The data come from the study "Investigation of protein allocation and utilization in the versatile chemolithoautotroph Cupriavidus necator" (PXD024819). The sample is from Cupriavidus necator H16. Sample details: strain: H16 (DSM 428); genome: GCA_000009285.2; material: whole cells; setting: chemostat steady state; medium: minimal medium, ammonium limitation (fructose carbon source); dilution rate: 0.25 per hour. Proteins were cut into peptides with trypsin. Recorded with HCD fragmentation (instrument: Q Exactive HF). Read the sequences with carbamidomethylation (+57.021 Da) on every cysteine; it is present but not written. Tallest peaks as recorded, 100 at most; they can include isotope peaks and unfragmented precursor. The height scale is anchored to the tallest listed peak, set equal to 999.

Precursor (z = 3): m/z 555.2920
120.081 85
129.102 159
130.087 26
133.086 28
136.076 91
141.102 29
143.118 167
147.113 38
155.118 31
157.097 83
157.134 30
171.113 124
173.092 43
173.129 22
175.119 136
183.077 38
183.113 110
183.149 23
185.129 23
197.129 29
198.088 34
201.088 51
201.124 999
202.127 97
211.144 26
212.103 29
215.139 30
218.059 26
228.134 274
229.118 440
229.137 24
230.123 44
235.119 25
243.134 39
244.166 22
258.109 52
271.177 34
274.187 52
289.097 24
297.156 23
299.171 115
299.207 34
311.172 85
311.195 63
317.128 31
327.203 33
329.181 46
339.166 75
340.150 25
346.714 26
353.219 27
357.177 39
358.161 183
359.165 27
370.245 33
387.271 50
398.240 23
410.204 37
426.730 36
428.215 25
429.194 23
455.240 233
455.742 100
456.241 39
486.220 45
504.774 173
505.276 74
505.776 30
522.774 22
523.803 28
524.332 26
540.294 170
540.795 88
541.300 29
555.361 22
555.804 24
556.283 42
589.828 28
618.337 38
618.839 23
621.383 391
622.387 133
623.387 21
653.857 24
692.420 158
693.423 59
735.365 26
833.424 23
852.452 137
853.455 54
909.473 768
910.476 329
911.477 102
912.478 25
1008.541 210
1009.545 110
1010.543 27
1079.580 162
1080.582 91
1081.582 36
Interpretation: DLEAGVAVGCAPHLVR (secure, 99%)
Modifications: only the fixed ones; Calculated monoisotopic mass: 1662.8512 Da; Bond coverage: 14 of 15; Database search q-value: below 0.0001; Source protein: D,D-heptose 1,7-bisphosphate phosphatase (gmhB, Q0KEA1); Species: Cupriavidus necator; Residues whose order the peaks leave open: D1-L2
Identified fragments:
201.12,a2
909.47,y8
229.12,b2
621.38,y5
910.48,y8 isotope
228.13,int(AGV)
455.24,y8++
1008.54,y9
358.16,b3
504.77,y9++
540.29,y10++
143.12,int(VA-CO)
1079.58,y10
129.10,int(GV-CO)
692.42,y6
852.45,y7
175.12,y1
622.39,y5 isotope
171.11,int(VA)
299.17,int(AGVA)
1009.55,y9 isotope
911.48,y8 2nd isotope
455.74,y8++ isotope
202.13,a2 isotope
1080.58,y10 isotope
540.80,y10++ isotope
157.10,int(GV)
505.28,y9++ isotope
311.20,y5++
693.42,y6 isotope
853.46,y7 isotope
274.19,y2
258.11,int(EAG)
201.09,int(EA)
387.27,y3
486.22,b5
230.12,b2 isotope
173.09,int(EA-CO)
357.18,int(EAGV)
243.13,int(LE)
456.24,y8++ 2nd isotope
618.34,y12++
183.08,int(EA-H2O)
1081.58,y10 2nd isotope
426.73,y7++
370.25,y3-NH3
327.20,int(GVAV)
317.13,int(VGC)
215.14,int(LE-CO)
505.78,y9++ 2nd isotope
541.30,y10++ 2nd isotope
589.83,y11++
359.17,b3 isotope
1010.54,y9 2nd isotope
218.06,int(GC)
524.33,y4
346.71,y6++
235.12,int(PH)
912.48,y8 3rd isotope
340.15,b3-H2O
229.14,int(AGV) isotope
653.86,y13++
289.10,int(GCA)
429.19,b4
618.84,y12++ isotope
623.39,y5 2nd isotope